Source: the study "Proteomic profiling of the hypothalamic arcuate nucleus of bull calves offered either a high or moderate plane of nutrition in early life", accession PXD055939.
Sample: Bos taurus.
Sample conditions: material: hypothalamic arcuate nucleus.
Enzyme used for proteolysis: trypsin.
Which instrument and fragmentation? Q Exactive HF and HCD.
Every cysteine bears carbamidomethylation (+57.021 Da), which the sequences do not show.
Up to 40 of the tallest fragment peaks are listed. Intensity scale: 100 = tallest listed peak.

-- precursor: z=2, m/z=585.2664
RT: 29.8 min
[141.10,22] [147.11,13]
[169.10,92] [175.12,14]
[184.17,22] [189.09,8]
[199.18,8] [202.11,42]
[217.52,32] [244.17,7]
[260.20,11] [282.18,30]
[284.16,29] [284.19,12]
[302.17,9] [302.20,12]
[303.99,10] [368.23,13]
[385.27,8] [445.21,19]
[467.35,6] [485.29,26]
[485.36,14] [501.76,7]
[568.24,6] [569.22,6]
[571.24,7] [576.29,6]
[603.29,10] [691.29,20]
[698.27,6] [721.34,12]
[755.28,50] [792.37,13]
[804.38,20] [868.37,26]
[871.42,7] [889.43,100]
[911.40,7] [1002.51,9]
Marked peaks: 175.12 is y1 +R, 569.22 is y4 +SM(ox)C, 698.27 is y5 +E, 755.28 is y6 +G, 868.37 is y7 +I, 189.09 is b2 +ST, 302.17 is b3 +I, 691.29 is y6-CH4SO, 284.16 is b3-H2O
Assignment: STIIGESM(ox)CR 99%
PTMs: oxidation on M8 | Bond coverage: 6 of 9 | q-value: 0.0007 | Protein: Arginine--tRNA ligase, cytoplasmic (RARS1, A7YW98) | Organism: Bos taurus | Measured neutral mass: 1168.518 Da | Residues whose order the peaks leave open: S1-T2, S7-C9